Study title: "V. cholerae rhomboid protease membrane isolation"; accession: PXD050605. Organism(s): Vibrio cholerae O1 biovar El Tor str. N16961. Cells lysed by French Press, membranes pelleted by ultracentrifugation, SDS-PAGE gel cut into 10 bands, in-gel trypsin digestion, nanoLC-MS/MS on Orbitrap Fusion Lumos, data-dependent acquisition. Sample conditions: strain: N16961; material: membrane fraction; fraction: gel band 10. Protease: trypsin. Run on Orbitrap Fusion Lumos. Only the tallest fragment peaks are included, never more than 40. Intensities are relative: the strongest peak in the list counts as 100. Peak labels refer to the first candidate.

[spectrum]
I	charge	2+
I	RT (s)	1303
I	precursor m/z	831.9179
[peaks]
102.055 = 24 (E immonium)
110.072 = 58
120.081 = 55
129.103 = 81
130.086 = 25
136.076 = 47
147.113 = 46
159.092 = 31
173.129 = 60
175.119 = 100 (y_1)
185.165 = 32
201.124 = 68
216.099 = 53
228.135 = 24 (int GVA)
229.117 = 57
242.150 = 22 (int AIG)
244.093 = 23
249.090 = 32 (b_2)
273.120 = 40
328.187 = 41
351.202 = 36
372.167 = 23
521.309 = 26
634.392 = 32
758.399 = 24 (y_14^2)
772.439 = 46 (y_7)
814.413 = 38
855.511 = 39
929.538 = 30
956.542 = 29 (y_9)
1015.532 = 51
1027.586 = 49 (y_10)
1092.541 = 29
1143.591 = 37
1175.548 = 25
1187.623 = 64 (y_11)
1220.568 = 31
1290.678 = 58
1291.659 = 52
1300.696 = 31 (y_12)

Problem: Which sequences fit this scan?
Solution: M(ox)TNLC(cam)AAIGVAQLER - secure, 99%

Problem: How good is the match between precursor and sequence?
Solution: Expected m/z 831.9187; deviation -1.0 ppm.

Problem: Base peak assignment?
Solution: mz=175.119; ion=y_1; description=the last residue (R), charge 1+

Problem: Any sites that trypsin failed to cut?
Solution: None present.

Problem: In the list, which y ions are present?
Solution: y1, y7, y9, y10, y11, y12 and y14.